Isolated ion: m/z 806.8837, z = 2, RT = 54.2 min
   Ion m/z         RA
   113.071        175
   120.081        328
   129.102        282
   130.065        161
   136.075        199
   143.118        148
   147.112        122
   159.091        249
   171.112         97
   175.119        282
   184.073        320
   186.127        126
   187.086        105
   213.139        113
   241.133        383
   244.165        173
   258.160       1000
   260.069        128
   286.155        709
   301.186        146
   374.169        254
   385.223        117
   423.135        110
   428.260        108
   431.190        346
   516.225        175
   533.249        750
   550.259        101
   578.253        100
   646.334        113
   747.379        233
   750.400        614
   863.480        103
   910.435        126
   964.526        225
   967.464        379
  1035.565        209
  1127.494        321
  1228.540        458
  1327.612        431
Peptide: WVVTC(+57.02)GYTIPTC(+57.02)R
Confidence: 0.99
Calculated monoisotopic mass: 1611.7538 Da | Organism: Homo sapiens | Observed mass: 1611.753 Da | Order not fixed by the main ion series: W1-V2, P10-C12
Annotated peaks:
Imm-Y: 136.075
Imm-W: 159.091
y1: 175.119
a2: 258.160
b2: 286.155
b3: 385.223
y4-NH3: 516.225
y4: 533.249
y5: 646.334
y6: 747.379
y7: 910.435
y8: 967.464
y9: 1127.494
y10: 1228.540
y11: 1327.612

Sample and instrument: The biological source of the sample is Homo sapiens. For these spectra the fragmentation method was HCD.